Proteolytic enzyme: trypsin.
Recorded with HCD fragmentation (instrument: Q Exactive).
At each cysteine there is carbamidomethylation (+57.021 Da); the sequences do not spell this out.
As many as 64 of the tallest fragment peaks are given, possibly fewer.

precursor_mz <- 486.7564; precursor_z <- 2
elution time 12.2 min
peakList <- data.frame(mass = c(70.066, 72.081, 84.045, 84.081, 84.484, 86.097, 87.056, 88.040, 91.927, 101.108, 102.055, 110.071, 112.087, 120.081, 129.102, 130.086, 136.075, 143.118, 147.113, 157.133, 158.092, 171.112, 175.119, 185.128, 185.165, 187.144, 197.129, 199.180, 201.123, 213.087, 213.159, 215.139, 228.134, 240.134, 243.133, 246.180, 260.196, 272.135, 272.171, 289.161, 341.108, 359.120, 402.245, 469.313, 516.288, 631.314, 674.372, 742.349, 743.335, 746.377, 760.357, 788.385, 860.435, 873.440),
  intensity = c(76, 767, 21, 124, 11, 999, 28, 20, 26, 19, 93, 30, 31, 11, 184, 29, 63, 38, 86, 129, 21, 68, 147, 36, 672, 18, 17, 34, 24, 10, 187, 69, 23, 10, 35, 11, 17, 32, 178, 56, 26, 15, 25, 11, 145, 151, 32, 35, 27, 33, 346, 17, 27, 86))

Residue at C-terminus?
R = arginine.

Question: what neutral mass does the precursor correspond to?
With 1.00728 as the proton mass, (m/z − 1.00728) × 2 = 971.498 Da.

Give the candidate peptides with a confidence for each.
{"VLEDNLNR": "90%"}

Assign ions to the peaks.
72.081,immonium V
84.045,immonium E-H2O
86.097,immonium L/I
87.056,immonium N
88.040,immonium D
102.055,immonium E
112.087,immonium R-NH3
158.092,y1-NH3
175.119,y1
185.165,a2
213.159,b2
215.139,int. LE-CO
228.134,int. NL
243.133,int. LE
272.135,y2-NH3
289.161,y2
341.108,int. EDN-H2O
359.120,int. EDN
402.245,y3
516.288,y4
631.314,y5
742.349,y6-H2O
743.335,y6-NH3
760.357,y6
873.440,y7

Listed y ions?
y1, y2, y3, y4, y5, y6 and y7.